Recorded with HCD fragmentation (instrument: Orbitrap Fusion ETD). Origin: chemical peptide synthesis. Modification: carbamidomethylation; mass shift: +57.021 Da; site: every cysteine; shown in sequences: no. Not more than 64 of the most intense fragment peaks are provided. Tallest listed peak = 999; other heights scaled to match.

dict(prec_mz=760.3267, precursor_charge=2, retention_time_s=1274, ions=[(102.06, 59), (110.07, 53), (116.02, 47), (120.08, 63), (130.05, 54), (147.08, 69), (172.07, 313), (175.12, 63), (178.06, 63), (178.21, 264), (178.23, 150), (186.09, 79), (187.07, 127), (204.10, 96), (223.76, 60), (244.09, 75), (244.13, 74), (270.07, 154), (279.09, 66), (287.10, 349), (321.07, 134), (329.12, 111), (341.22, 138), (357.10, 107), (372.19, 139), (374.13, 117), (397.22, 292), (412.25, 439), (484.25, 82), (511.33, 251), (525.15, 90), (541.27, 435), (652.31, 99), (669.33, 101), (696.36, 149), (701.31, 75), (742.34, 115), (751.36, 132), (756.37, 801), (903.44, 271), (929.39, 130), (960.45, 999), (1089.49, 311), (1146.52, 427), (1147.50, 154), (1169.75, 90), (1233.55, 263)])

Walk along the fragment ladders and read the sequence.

The precursor at m/z 760.3267 with charge 2+ has a neutral mass of 1518.639 Da.

Starting from water plus a proton (19.018), the y series reads from the C-terminus:
y1 147.08: +128.06 = Q
y3 397.22: +250.14 = a gap that fits H + L/I (order open)
y4 484.25: +87.03 = S
y5 541.27: +57.02 = G
y6 669.33: +128.06 = Q
y7 756.37: +87.04 = S
y8 903.44: +147.07 = F
y9 960.45: +57.01 = G
y10 1089.49: +129.04 = E
y11 1146.52: +57.03 = G
y12 1233.55: +87.03 = S
Delta mass, final y ion to intact peptide (MH+): 286.10 = unidentified residues

We read the b series from the N-terminus, starting from a proton (1.007):
b2 172.07: +171.06 = a gap that fits G + N (order open)
b3 287.10: +115.03 = D
b4 374.13: +87.03 = S

Result: {171.06}DSGEGFSQGS{250.14}Q, incomplete where a mass is shown.

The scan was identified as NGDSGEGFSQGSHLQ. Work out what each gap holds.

NG accounts for the 171.06 gap (calc. 171.064).
HL accounts for the 250.14 gap (calc. 250.143).
Total: 1518.634 Da calculated, 1518.639 Da from the precursor.

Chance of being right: 0.99
Labelled peaks: 102.06 -> Imm-E | 110.07 -> Imm-H | 120.08 -> Imm-F | 130.05 -> y1-NH3 | 147.08 -> y1 | 172.07 -> b2 | 186.09 -> internal QG | 187.07 -> internal GE | 244.09 -> internal GEG | 270.07 -> b3-NH3 | 287.10 -> b3 | 357.10 -> b4-NH3 | 374.13 -> b4 | 397.22 -> y3 | 484.25 -> y4 | 541.27 -> y5 | 652.31 -> y6-NH3 | 669.33 -> y6 | 756.37 -> y7 | 903.44 -> y8 | 960.45 -> y9 | 1089.49 -> y10 | 1146.52 -> y11 | 1233.55 -> y12